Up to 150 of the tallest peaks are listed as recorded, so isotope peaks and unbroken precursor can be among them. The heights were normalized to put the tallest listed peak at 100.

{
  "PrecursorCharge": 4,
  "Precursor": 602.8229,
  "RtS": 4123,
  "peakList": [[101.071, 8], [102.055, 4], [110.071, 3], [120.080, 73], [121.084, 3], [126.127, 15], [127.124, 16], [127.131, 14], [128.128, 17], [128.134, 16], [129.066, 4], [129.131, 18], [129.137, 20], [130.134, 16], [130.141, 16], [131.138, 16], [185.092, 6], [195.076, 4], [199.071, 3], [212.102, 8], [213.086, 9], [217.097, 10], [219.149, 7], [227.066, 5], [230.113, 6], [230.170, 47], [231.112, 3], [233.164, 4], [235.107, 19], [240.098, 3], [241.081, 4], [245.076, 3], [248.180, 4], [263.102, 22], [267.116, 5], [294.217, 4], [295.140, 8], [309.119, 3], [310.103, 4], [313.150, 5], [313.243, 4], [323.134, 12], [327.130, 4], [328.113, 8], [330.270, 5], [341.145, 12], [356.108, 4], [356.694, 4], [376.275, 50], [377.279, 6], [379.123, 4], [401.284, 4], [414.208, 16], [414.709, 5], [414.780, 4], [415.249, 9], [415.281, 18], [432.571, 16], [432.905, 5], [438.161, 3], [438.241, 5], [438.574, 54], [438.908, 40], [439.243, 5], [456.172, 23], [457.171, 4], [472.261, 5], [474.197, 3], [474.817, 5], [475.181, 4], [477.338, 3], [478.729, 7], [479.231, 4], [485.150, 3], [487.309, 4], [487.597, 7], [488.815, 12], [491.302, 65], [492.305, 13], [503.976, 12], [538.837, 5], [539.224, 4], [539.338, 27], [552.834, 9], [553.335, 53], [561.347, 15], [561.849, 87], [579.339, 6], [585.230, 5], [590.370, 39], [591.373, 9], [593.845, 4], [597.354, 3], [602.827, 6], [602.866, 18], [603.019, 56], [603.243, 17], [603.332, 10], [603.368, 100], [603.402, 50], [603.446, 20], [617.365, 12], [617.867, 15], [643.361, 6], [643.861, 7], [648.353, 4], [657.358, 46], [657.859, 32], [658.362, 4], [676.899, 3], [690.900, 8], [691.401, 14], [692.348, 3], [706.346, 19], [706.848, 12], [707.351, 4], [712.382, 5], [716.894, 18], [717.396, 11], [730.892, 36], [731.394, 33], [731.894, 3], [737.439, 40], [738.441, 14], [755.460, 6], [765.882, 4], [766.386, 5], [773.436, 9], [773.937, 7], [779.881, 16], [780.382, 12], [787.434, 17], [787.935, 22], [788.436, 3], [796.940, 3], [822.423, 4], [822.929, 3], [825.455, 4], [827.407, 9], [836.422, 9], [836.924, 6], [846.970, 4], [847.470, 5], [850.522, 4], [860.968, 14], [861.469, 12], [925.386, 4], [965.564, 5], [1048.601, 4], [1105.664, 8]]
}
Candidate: [TMT6plex]-GQLS[Phospho]DDEK[TMT6plex]FLFVDK[TMT6plex]
Match confidence: 0.99
Formula: C98[13C]12H174N20[15N]3O34P; Monoisotopic mass: 2407.2645 Da; Bond coverage: 8 of 13; Measured neutral mass: 2407.262 Da; Stretches of unproven order: G1-Q2, L3-D6, E7-K8
Peak annotations: 376.275 is y1, 491.302 is y2, 590.370 is y3, 737.439 is y4, 850.522 is y5, 415.249 is b2, 925.386 is b6, 706.346 is b8 2+, 779.881 is b9 2+, 836.422 is b10 2+, 597.354 is b4-H3PO4, 712.382 is b5-H3PO4, 827.407 is b6-H3PO4, 657.358 is b8-H3PO4 2+, 730.892 is b9-H3PO4 2+, 787.434 is b10-H3PO4 2+, 860.968 is b11-H3PO4 2+, 101.071 is imm(Q), 102.055 is imm(E), 120.080 is imm(F), 230.170 is whole tag, 126.127 is reporter, 127.124 is reporter, 127.131 is reporter, 128.128 is reporter, 128.134 is reporter, 129.131 is reporter, 129.137 is reporter, 130.134 is reporter, 130.141 is reporter, 131.138 is reporter, 121.084 is imm(F) iso1, 377.279 is y1 iso1, 492.305 is y2 iso1, 591.373 is y3 iso1, 657.859 is b8-H3PO4 2+ iso1, 658.362 is b8-H3PO4 2+ iso2, 706.848 is b8 2+ iso1, 707.351 is b8 2+ iso2, 731.394 is b9-H3PO4 2+ iso1, 731.894 is b9-H3PO4 2+ iso2, 738.441 is y4 iso1, 780.382 is b9 2+ iso1, 787.935 is b10-H3PO4 2+ iso1, 788.436 is b10-H3PO4 2+ iso2, 836.924 is b10 2+ iso1, 861.469 is b11-H3PO4 2+ iso1

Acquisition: Taxon: Mus musculus. Recorded for this sample: strain: C57BL/6J; material: quadriceps muscle; extract: TiO2 phosphopeptide enrichment (acetyl-lysine flow-through); sex: female; mixed groups: young, aged, aged + Corylin, pooled reference. Peptides were produced with trypsin as the protease. The data come from Orbitrap Fusion Lumos.